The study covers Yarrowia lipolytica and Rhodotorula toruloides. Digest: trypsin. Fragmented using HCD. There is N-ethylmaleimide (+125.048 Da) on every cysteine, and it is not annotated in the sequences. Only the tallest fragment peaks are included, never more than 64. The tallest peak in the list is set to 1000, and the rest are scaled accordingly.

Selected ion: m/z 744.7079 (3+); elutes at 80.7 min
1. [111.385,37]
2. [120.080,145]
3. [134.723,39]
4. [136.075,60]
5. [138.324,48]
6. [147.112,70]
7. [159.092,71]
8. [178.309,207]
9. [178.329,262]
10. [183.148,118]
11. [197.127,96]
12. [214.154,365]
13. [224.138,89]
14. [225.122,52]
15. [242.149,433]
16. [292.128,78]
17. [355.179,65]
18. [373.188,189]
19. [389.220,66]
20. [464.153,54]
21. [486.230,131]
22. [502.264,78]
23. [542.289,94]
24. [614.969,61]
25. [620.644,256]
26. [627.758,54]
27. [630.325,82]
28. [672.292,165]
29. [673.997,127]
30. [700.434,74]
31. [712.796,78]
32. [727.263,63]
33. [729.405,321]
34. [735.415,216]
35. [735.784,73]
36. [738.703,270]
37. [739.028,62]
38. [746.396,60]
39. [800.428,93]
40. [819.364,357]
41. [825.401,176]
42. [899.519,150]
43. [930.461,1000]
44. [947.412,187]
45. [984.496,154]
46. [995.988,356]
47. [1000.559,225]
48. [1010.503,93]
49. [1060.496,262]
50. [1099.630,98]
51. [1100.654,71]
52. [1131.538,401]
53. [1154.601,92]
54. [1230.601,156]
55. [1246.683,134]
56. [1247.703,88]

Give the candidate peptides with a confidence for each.
1. QLMPIYQQVALQFADSHDK: near certain, 99%

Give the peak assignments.
y16++ 930.461 | b2 242.149 | y10 1131.538 | a2 214.154 | y7 819.364 | y17++ 995.988 | parent-H2O+++ 738.703 | y9 1060.496 | y16+++ 620.644 | b3 373.188 | y8 947.412 | y14++ 825.401 | y6 672.292 | y11 1230.601 | b8-H2O 984.496 | Imm-F 120.080 | y4 486.230 | b10-H2O 1154.601 | b2-H2O 224.138 | int PIYQQ 630.325 | y5-H2O++ 292.128 | int PIYQ 502.264 | y1 147.112 | b3-H2O 355.179 | parent-NH3+++ 739.028 | Imm-Y 136.075 | b6 746.396 | b2-NH3 225.122
Probably co-isolated: QLFVTGLPLGVSEK, charge 2, m/z 744.43; its peaks: y7 729.405 | y9 899.519 | y10 1000.559 | y11 1099.630